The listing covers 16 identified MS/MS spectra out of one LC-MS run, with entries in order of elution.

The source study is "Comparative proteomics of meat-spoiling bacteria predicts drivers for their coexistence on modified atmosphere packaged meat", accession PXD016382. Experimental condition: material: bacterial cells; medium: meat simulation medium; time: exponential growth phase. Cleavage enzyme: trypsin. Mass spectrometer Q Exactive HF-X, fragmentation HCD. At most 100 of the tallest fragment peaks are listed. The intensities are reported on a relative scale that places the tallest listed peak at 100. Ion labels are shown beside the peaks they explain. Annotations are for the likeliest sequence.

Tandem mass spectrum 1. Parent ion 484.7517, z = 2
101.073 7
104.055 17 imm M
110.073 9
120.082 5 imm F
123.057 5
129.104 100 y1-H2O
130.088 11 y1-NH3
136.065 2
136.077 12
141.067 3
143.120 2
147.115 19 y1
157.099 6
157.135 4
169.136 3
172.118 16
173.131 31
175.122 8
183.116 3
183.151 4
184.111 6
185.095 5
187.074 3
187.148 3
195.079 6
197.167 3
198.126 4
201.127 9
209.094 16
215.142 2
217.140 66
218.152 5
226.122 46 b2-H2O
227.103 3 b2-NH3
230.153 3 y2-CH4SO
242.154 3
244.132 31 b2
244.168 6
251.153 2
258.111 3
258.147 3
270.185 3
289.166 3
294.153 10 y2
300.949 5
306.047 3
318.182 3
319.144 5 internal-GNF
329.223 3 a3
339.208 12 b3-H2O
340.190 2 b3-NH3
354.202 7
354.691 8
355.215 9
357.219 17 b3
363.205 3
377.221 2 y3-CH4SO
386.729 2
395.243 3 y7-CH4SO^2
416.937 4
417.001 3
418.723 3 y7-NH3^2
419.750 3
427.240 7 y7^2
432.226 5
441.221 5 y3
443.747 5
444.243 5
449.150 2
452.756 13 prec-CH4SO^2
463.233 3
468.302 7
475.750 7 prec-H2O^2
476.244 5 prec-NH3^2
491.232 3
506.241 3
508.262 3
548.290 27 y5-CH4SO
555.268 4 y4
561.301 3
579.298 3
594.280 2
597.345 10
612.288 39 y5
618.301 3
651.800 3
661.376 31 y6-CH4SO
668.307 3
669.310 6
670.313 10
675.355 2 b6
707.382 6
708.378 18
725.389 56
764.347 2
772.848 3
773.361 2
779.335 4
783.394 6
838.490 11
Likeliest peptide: DKIGNFM[+15.9949]K - 99%
Probable second peptide in the scan: MIQELHAK, 2+, precursor 485.27. Ions: y2 218.152, y3 355.215, y4 468.302, y5 597.345, y7 838.490

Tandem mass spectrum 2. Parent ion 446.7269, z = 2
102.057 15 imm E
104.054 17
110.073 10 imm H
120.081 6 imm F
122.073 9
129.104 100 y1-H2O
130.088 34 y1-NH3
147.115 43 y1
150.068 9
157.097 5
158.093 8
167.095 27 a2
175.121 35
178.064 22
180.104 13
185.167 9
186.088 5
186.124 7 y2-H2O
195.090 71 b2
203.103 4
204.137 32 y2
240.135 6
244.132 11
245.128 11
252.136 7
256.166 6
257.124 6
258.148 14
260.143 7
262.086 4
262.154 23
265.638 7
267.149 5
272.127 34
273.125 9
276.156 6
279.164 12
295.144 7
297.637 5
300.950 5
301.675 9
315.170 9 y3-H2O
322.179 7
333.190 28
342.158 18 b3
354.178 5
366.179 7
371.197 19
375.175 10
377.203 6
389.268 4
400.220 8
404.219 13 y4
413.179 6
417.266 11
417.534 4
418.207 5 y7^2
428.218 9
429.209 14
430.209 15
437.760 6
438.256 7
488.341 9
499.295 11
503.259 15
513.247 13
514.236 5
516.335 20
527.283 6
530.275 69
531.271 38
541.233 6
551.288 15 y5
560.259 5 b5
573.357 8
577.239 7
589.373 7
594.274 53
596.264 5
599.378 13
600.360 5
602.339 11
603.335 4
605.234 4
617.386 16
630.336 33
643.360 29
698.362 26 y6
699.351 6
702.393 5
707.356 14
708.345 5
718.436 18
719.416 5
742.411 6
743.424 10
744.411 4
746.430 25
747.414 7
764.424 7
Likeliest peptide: GHFFAEGK - 99%
Probable second peptide in the scan: MKDGVVIM[+15.9949]NASR, 3+, precursor 446.23. Ions: y1 175.121, y2 262.154, y3 333.190, b3 375.175, y5 594.274, b6 630.336, y6 707.356, b7 743.424

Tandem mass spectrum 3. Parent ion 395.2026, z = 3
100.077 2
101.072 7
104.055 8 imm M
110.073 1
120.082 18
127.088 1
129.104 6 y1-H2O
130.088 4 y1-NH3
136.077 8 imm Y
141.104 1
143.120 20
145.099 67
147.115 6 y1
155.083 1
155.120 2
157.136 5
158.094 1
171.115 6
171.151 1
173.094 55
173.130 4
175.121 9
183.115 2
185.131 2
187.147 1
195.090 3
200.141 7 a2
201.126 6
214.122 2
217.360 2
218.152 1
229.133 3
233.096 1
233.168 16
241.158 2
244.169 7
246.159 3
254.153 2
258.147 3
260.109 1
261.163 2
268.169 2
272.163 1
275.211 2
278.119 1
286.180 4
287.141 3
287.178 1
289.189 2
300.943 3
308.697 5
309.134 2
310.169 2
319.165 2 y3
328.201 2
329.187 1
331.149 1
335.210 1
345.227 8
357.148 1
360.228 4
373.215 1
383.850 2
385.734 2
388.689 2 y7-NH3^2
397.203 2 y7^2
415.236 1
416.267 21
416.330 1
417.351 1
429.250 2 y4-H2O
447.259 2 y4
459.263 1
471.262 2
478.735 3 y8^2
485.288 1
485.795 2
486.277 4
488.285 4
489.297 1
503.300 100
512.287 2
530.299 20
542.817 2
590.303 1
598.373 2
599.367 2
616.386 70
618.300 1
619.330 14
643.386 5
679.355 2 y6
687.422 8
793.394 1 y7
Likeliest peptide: NIYNTMKGDK - 90%
Probable second peptide in the scan: TAISAVAR, 2+, precursor 394.74. Ions: b2 173.094, y1 175.121, y2 246.159, b3 286.180, y3 345.227, b4 373.215, y4 416.267, y5 503.300, y6 616.386, y7 687.422

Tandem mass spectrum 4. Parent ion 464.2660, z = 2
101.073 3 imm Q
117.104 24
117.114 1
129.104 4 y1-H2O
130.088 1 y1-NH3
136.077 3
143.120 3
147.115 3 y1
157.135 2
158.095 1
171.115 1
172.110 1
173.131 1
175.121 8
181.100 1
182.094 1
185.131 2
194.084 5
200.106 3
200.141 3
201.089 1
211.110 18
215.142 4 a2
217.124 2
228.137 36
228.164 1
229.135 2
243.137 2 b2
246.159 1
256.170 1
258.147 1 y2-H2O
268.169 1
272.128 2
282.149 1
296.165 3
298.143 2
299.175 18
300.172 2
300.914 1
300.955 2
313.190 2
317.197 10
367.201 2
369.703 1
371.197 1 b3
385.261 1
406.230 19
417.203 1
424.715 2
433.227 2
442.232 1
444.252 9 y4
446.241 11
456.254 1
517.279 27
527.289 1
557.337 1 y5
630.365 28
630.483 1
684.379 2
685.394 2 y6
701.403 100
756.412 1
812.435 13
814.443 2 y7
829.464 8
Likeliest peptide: IEQIPAEK - 90%
Probable second peptide in the scan: VQALAEAAR, 2+, precursor 464.77. Ions: y1 175.121, b2 228.137, y2 246.159, b3 299.175, y3 317.197, y4 446.241, y5 517.279, y6 630.365, y7 701.403, y8 829.464

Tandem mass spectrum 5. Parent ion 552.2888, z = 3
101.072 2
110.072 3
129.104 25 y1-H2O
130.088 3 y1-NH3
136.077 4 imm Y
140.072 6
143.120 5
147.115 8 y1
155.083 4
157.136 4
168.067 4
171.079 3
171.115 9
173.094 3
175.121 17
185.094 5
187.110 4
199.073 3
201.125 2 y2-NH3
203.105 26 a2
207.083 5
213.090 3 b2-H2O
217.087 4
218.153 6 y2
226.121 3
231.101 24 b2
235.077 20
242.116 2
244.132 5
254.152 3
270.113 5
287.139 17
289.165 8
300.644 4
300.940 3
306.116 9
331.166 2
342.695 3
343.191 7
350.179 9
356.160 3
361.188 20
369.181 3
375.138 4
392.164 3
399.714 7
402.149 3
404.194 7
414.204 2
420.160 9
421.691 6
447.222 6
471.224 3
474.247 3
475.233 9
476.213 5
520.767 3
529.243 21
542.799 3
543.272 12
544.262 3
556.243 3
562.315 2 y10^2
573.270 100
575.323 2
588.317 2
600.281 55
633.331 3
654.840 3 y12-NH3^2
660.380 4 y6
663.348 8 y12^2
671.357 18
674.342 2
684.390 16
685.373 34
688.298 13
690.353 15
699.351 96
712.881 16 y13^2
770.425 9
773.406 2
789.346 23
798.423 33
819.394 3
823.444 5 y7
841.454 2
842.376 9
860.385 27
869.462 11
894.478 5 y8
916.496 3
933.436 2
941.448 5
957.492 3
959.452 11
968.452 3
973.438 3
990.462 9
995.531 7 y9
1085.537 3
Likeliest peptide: TEVSDKTAYNNTLAK - 90%
Probable second peptide in the scan: REGADAVVATDPDADR, 3+, precursor 553.27. Ions: y1 175.121, y3 361.188, y4 476.213, b5 529.243, y5 573.270, b6 600.281, y6 688.298, b7 699.351, y7 789.346, b8 798.423, y8 860.385, b9 869.462, y9 959.452, b11 1085.537

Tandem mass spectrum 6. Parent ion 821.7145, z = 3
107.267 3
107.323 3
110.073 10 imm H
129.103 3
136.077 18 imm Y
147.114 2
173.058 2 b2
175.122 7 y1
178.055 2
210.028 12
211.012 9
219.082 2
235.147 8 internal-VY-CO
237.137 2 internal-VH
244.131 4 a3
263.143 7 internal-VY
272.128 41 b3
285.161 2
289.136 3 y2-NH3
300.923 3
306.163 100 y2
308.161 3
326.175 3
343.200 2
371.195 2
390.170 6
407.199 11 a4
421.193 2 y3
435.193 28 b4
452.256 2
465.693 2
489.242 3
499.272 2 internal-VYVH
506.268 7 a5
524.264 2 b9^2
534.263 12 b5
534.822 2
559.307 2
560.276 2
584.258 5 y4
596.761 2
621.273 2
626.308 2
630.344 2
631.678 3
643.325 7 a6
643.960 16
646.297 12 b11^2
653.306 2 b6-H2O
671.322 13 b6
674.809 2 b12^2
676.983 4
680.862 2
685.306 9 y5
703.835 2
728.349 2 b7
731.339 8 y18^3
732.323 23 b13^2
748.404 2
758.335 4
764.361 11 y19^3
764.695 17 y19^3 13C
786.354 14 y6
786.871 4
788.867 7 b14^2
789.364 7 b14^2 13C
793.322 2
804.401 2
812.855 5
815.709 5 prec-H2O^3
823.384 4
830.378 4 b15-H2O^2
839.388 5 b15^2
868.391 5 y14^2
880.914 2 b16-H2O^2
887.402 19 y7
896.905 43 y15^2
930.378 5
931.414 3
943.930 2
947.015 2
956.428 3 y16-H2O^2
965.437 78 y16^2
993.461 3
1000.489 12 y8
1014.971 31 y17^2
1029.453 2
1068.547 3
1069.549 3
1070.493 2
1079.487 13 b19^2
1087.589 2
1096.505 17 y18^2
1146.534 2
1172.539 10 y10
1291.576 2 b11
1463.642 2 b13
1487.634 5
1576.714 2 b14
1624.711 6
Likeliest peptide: GDVYVHGYREDGDITTTYDMR - 99%

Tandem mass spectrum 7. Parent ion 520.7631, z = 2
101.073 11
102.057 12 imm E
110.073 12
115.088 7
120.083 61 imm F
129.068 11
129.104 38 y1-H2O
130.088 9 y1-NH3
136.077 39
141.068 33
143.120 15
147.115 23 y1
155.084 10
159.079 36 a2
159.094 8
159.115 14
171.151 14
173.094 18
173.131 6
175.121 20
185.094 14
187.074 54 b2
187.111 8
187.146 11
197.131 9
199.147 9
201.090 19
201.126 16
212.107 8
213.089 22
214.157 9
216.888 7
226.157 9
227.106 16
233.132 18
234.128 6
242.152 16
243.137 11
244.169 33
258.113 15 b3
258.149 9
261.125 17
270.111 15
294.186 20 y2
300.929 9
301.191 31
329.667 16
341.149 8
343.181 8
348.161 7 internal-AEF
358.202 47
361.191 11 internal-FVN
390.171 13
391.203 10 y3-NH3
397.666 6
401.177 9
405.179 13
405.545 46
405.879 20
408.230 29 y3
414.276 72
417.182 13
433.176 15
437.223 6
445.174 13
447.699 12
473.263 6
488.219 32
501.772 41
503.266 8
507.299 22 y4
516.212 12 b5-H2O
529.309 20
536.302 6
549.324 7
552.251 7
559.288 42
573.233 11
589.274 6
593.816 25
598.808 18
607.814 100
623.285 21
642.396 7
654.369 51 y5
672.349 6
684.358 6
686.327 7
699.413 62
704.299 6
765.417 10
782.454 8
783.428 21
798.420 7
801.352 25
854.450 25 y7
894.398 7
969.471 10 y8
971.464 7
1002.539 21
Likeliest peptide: ADAEFVNFK - 99%

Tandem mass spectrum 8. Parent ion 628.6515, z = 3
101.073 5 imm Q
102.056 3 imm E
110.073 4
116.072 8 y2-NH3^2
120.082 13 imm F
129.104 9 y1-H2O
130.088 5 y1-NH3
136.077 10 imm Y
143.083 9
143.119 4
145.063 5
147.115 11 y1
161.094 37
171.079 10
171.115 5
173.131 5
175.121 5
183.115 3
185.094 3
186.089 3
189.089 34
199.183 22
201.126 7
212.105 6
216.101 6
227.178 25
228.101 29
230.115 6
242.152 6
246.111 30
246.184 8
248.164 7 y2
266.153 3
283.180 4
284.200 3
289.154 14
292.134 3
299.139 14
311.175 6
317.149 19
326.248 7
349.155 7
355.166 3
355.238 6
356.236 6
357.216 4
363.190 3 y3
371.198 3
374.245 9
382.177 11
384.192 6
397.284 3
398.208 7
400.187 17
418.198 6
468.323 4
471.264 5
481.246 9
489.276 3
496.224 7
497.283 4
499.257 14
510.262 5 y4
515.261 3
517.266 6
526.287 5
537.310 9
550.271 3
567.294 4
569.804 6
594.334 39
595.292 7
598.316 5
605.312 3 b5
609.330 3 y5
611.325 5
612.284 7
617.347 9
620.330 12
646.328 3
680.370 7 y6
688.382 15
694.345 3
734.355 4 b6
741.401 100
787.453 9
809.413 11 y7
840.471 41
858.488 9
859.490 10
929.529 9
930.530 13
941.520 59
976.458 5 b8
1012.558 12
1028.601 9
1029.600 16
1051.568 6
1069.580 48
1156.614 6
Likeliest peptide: KQYNAEQNVEAVFDTK - 90%
Probable second peptide in the scan: IIVAAVASNIQR, 2+, precursor 627.89. Ions: y1 175.121, b2 227.178, b3 326.248, b4 397.284, b5 468.323, y5 617.347, y6 688.382, y7 787.453, y8 858.488, y9 929.529, y10 1028.601

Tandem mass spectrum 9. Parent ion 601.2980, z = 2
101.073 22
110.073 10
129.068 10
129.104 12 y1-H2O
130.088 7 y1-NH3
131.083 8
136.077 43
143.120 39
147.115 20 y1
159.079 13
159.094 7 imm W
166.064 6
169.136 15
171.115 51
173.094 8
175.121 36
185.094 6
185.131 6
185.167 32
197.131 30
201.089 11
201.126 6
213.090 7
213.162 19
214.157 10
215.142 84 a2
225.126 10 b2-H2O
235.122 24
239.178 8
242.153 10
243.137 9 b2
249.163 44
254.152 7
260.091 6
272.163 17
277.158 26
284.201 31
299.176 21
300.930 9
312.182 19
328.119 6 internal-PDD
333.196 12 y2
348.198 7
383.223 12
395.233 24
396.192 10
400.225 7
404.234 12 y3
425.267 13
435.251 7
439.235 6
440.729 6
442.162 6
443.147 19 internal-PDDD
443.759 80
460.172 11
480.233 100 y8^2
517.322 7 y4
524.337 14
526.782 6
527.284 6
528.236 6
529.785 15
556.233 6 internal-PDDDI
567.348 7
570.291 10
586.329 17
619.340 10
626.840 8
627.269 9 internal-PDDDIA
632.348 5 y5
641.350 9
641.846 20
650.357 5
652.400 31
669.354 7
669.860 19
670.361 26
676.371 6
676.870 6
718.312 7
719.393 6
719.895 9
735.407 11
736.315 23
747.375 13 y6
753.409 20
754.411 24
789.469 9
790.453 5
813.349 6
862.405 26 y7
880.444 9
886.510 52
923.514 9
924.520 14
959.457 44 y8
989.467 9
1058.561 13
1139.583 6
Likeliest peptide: EIPDDDIAWK - 99%
Probable second peptide in the scan: YLAESGDPVGLQIGDPHQVIHR, 4+, precursor 601.07. Ions: y1 175.121, b2 277.158, y2 312.182, b3 348.198, y3 425.267, y4 524.337, y5 652.400, y7 886.510, b10 989.467, y9 1058.561

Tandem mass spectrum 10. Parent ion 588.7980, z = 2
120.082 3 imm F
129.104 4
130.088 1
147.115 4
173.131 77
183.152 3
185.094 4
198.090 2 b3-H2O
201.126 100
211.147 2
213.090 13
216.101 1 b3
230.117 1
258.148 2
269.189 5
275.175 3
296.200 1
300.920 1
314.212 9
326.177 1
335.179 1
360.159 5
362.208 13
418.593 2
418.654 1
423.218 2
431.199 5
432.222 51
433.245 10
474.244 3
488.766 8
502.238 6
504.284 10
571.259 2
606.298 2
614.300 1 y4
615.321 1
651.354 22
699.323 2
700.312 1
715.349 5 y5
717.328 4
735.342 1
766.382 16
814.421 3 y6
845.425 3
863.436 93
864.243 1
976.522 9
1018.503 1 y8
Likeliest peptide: GTGFVTYFER - 90%
Probable second peptide in the scan: SLLPDFAASQK, 2+, precursor 588.82. Ions: y1 147.115, b2 201.126, y2 275.175, b3 314.212, y3 362.208, y4 433.245, y5 504.284, y6 651.354, y7 766.382, y8 863.436, y9 976.522

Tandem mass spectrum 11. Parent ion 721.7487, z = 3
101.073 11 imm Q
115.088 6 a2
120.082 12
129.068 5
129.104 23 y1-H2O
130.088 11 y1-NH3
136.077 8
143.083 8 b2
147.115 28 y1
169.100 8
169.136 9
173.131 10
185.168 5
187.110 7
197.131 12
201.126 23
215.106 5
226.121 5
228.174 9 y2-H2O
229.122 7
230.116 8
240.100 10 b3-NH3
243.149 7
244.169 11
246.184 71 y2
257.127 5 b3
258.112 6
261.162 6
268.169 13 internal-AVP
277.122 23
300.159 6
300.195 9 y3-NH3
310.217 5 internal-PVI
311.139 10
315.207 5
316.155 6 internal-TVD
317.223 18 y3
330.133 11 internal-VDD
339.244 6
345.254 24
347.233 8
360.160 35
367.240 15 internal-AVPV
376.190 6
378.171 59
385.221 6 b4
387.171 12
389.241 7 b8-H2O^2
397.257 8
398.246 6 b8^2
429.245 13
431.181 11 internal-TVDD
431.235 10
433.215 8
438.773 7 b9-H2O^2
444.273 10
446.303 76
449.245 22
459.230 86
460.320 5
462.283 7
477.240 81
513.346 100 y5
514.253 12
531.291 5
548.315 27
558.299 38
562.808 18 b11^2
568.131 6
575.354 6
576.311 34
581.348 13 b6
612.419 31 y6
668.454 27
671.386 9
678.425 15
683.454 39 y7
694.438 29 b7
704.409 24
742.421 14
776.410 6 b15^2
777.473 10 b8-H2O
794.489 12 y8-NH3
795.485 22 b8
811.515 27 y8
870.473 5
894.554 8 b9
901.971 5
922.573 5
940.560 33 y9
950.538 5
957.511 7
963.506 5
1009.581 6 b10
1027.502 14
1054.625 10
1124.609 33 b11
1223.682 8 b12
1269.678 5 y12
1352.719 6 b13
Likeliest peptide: AANKPVITVDDVEQAVPVAVK - 99%
Probable second peptide in the scan: AGTMTTVHAYTASQALQDAPK, 3+, precursor 721.36. Ions: b2 129.068, b3 230.116, y2 244.169, y3 315.207, y5 558.299, y6 671.386, y7 742.421, y8 870.473, y9 957.511

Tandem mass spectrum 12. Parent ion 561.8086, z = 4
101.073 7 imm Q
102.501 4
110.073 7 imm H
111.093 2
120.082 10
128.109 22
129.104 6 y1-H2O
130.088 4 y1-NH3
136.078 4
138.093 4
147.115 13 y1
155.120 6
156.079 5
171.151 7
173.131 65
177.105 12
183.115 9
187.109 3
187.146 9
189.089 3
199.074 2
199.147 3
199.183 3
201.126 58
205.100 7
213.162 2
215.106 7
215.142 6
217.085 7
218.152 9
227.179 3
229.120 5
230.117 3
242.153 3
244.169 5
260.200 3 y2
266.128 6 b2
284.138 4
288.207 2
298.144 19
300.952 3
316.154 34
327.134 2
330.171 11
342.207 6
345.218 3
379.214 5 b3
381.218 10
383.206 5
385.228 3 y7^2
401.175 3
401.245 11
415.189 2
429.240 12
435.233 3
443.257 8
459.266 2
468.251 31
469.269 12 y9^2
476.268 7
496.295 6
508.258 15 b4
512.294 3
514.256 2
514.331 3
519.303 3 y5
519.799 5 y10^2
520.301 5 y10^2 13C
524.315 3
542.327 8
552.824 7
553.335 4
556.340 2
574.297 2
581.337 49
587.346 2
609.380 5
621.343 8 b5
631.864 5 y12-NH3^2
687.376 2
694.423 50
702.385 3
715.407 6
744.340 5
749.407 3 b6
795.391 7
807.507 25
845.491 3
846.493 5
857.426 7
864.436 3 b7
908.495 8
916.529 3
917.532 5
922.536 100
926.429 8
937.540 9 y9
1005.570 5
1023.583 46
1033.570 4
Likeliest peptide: HQIELQDTQLTPAHLAGMIK - 90%
Probable second peptide in the scan: VTDLLLSYAK, 2+, precursor 561.83. Ions: b2 201.126, y2 218.152, b3 316.154, y3 381.218, b4 429.240, y4 468.251, b5 542.327, y5 581.337, y6 694.423, y7 807.507, y8 922.536, y9 1023.583

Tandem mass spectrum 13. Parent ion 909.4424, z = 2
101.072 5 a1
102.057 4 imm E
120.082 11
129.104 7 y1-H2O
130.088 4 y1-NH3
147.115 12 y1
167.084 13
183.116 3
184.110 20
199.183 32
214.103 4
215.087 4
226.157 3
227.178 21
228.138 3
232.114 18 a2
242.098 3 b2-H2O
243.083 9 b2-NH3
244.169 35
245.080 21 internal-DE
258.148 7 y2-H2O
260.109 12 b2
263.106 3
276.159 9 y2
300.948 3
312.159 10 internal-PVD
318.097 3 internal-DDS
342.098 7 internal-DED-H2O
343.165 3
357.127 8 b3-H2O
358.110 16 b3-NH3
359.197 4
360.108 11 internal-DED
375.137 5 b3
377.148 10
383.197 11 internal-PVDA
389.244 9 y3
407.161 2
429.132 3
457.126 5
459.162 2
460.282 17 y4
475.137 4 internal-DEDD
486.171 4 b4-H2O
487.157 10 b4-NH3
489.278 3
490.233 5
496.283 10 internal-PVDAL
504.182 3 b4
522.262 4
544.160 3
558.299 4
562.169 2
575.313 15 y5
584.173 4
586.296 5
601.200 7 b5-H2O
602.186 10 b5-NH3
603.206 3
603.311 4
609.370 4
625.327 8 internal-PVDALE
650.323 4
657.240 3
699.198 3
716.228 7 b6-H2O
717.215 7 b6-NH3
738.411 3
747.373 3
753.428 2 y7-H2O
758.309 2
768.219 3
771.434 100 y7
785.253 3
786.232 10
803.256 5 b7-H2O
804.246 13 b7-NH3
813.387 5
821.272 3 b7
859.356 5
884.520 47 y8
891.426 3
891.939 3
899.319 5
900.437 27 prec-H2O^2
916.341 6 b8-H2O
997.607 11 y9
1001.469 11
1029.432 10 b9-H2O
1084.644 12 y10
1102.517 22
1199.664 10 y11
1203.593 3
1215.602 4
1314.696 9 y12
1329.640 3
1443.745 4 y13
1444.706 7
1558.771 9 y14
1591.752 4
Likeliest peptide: QMDEDDSILPVDALEK - 99%
Probable second peptide in the scan: LIFDNLTTSYQYDPK, 2+, precursor 909.46. Ions: b2 227.178, y2 244.169, y3 359.197, b4 489.278, y4 522.262, y5 650.323, y6 813.387, y8 1001.469, y9 1102.517, y10 1215.602, y11 1329.640, y13 1591.752

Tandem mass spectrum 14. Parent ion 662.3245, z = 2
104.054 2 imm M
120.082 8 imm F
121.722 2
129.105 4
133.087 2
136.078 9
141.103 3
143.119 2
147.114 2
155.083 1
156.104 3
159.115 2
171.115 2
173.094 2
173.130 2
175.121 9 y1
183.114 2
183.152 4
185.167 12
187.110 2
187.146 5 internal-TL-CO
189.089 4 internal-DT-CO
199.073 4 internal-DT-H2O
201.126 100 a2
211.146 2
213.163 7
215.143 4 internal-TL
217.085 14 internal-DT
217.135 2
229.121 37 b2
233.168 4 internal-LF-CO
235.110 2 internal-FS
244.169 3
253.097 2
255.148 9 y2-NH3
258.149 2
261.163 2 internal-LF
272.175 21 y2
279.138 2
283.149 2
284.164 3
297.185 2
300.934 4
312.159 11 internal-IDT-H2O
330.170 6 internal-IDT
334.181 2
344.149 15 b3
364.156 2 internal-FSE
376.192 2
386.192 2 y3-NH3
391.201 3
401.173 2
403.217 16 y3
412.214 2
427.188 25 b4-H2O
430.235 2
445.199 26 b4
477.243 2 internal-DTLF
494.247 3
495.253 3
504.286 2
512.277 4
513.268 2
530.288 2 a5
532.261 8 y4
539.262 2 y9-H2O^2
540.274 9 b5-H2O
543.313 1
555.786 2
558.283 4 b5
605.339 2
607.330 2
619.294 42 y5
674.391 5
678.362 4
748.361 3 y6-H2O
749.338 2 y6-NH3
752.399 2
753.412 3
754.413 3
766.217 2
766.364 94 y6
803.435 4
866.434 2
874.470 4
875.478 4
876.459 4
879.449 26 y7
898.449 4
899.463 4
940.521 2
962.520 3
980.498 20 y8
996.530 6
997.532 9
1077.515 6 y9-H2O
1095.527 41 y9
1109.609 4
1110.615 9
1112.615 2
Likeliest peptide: DIDTLFSEMPR - 99%

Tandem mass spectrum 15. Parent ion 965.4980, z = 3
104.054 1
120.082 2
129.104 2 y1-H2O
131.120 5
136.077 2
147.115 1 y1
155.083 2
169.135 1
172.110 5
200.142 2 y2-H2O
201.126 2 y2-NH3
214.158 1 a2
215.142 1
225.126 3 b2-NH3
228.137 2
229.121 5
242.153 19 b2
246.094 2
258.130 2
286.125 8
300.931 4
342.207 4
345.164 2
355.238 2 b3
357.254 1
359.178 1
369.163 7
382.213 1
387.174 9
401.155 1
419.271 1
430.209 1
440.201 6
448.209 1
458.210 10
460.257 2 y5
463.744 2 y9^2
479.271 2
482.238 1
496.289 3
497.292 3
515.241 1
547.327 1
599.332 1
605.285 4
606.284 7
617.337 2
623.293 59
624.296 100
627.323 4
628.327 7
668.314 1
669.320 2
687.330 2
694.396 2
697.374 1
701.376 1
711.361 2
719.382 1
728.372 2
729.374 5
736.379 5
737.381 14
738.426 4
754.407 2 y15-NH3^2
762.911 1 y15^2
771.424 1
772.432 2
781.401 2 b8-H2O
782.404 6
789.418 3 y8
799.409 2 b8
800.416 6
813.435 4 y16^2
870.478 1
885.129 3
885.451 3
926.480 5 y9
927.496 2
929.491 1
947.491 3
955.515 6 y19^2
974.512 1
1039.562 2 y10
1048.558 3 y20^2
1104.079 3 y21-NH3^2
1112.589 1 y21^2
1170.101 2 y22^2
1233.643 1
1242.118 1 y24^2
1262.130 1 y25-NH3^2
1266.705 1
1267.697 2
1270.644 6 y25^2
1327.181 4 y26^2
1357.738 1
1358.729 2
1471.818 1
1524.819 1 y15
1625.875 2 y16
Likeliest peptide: LQIGGSDQWGNITSGIDLIHSLEGNAAK - 90%

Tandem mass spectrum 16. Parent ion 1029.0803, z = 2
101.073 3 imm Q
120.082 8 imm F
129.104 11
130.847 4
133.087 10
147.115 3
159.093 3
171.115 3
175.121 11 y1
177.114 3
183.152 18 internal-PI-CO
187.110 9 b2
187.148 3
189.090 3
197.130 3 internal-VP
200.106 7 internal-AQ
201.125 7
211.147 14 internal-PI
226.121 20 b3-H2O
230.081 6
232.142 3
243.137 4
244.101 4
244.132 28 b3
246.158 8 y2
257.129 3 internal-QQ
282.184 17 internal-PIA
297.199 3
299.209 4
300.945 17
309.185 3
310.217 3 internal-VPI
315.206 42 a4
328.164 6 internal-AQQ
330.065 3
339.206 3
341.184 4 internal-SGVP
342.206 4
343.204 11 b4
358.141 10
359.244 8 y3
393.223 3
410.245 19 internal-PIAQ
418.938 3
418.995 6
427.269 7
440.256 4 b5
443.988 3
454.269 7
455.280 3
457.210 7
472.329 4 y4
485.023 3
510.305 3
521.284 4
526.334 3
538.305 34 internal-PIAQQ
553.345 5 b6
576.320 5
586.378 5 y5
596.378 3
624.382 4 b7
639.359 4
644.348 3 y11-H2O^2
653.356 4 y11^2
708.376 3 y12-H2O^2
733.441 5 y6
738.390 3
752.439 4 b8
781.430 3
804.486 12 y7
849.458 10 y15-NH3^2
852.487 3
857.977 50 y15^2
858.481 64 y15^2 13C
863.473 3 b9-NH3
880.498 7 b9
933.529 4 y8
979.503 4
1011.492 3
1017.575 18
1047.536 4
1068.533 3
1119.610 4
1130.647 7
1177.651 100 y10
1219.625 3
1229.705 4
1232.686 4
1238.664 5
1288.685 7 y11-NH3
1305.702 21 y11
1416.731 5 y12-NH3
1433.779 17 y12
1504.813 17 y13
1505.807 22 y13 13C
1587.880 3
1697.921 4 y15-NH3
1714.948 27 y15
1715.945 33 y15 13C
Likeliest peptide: VSGVPIAQQPFEAFNLLAR - 99%